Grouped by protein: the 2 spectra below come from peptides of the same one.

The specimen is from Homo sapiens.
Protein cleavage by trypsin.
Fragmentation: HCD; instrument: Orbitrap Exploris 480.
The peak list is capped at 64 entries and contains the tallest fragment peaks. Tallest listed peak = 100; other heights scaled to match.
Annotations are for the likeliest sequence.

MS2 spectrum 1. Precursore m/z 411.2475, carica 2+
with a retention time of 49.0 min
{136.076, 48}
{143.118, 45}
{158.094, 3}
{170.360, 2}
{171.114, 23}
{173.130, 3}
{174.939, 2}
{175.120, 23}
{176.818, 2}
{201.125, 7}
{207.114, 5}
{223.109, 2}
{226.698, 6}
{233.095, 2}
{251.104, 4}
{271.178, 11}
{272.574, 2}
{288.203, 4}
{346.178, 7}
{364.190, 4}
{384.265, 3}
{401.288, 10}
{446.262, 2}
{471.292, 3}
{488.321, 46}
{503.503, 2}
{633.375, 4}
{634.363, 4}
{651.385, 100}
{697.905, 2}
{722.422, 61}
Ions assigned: 175.120 = y1 +R, 288.203 = y2 +L, 401.288 = y3 +L, 488.321 = y4 +S, 651.385 = y5 +Y, 722.422 = y6 +A, 171.114 = b2 +VA, 158.094 = y1-NH3, 271.178 = y2-NH3, 384.265 = y3-NH3, 471.292 = y4-NH3, 633.375 = y5-H2O, 634.363 = y5-NH3, 143.118 = a2, 173.130 = internal SL-CO, 201.125 = internal SL, 223.109 = internal YS-CO, 233.095 = internal YS-H2O, 251.104 = internal YS, 346.178 = internal YSL-H2O, 364.190 = internal YSL, 136.076 = immonium Y
Likeliest peptide: VAYSLLR
Posterior probability: 99%
Also possible: none found

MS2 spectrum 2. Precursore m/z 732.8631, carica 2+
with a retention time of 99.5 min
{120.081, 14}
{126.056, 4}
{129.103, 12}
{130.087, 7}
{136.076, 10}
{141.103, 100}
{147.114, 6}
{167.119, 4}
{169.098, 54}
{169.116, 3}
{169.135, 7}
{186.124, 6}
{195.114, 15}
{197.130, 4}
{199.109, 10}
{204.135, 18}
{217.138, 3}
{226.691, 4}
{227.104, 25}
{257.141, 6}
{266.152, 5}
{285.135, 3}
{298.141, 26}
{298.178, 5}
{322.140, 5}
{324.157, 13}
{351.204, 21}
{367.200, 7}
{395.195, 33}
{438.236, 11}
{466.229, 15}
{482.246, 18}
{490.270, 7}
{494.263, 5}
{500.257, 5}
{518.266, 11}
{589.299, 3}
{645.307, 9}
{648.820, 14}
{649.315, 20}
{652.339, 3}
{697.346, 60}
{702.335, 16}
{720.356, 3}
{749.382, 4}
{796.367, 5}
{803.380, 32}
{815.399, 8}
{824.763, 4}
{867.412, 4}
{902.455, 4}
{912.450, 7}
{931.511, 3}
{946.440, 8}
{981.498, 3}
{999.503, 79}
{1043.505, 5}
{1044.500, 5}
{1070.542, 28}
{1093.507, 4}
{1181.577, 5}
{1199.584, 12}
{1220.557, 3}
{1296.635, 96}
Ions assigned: 147.114 = y1 +K, 204.135 = y2 +G, 351.204 = y3 +F, 482.246 = y4 +M, 645.307 = y5 +Y, 702.335 = y6 +G, 803.380 = y7 +T, 902.455 = y8 +V, 999.503 = y9 +P, 500.257 = y9++, 1070.542 = y10 +A, 1199.584 = y11 +E, 1296.635 = y12 +P, 648.820 = y12++, 697.346 = y13++ +P, 169.098 = b2 +AP, 266.152 = b3 +P, 395.195 = b4 +E, 466.229 = b5 +A, 129.103 = y1-H2O, 130.087 = y1-NH3, 186.124 = y2-H2O, 981.498 = y9-H2O, 1181.577 = y11-H2O, 141.103 = a2, 367.200 = a4, 438.236 = a5, 167.119 = internal PP-CO, 169.135 = internal PV-CO, 195.114 = internal PP, 197.130 = internal PV, 199.109 = internal PE-CO, 227.104 = internal PE, 298.141 = internal PEA, 298.178 = internal PVT, 322.140 = internal TGY, 324.157 = internal PPE, 494.263 = internal PEAPV, 518.266 = internal PVTGY, 120.081 = immonium F, 136.076 = immonium Y
Likeliest peptide: APPEAPVTGYMFGK
Posterior probability: 99%
Also possible: none found

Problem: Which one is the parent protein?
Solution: Poly [ADP-ribose] polymerase 1 (PARP1, P09874).

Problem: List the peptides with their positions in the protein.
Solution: VAYSLLR (773-779), APPEAPVTGYMFGK (880-893).

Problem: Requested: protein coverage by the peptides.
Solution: Coverage by residue: 21 of 1014 (2%).